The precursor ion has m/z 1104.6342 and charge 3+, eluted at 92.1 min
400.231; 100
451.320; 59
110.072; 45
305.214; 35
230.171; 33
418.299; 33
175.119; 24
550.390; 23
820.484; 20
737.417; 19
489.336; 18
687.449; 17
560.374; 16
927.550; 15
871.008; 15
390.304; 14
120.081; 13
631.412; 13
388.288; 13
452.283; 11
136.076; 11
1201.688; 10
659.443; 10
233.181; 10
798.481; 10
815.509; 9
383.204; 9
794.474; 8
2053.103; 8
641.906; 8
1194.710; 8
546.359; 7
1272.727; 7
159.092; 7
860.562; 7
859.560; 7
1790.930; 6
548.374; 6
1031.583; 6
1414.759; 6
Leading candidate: [+304.2071]-FGLDLK[+304.2071]LEDTLWAGLTDQHVK[+304.2071]
Confidence in the match: 99%
Formula: C134[13C]21H246N30[15N]6O42; Calculated monoisotopic mass: 3310.8747 Da; Precursor error: +1.8 ppm; Intensity explained: 47%; Bonds covered: 13 of 20; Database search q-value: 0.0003; Protein's organism: Mus musculus; Observed mass: 3310.881 Da; Stretches of unproven order: G2-D4, L5-K6, L7-D9, G14-L15, T16-D17
Identified fragments: 110.072 is H immonium; 120.081 is F immonium; 159.092 is W immonium; 305.214 is whole tag; 451.320 is y1; 452.283 is b1; 550.390 is y2; 641.906 is b6++; 687.449 is y3; 737.417 is b4; 798.481 is y4-NH3; 815.509 is y4; 820.484 is b9++; 871.008 is b10++; 927.550 is b11++; 1031.583 is y6; 1201.688 is y8; 1272.727 is y9

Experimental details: The sample was obtained from Mus musculus. The study examines how protein solubility changes in mouse liver with age, profiling soluble and insoluble (insolubilome) protein fractions. Liver tissue fractions from mice of different ages were TMT 18-plex labelled, pooled and fractionated, so each run holds all conditions. Experimental condition: run type: fraction series; material: liver; fraction: 15. The protein sample was treated with trypsin for digestion. Instrument = Orbitrap Exploris 480; fragmentation = HCD.